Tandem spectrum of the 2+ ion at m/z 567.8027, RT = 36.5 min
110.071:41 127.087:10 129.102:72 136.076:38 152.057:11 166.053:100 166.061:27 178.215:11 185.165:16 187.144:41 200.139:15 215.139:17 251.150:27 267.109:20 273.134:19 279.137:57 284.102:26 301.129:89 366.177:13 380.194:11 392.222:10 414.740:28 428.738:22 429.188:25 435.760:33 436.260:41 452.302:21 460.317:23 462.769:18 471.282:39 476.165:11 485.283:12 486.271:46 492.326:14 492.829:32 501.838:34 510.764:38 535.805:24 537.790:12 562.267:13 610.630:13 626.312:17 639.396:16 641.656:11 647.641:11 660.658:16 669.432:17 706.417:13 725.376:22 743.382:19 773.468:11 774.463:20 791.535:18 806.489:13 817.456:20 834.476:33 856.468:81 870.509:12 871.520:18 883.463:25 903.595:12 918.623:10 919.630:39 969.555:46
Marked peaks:
m/z 110.071: imm(H)
m/z 136.076: imm(Y)
m/z 166.053: y1
m/z 215.139: y2-CH4SO
m/z 273.134: a2
m/z 279.137: y2
m/z 301.129: b2
m/z 392.222: y3
m/z 428.738: b7++
m/z 429.188: b3
m/z 485.283: b8++
m/z 486.271: y8++
m/z 535.805: precursor-CH4SO++
m/z 706.417: y6
m/z 725.376: b6-H2O
m/z 743.382: b6
m/z 817.456: y7-NH3
m/z 834.476: y7
m/z 856.468: b7
m/z 969.555: b8
Matches:
#1 YHQKSVLIM(ox) [firm]
Formula: C51H83N13O14S; Calculated mass: 1133.5903 Da; Bonds covered: 6 of 8; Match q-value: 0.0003; Source protein: Glutamine--fructose-6-phosphate aminotransferase [isomerizing] 1 (GFPT1, Q06210); Protein's organism: Homo sapiens; Observed mass: 1133.591 Da; Stretches of unproven order: K4-V6

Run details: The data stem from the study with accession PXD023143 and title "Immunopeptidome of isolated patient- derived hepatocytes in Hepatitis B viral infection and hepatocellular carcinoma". Biological source: Homo sapiens. Recorded for this sample: extract: HLA-I bound peptides (immunoprecipitation). These are peptides measured without any protease digest. Instrument = Orbitrap Fusion Lumos; fragmentation = HCD.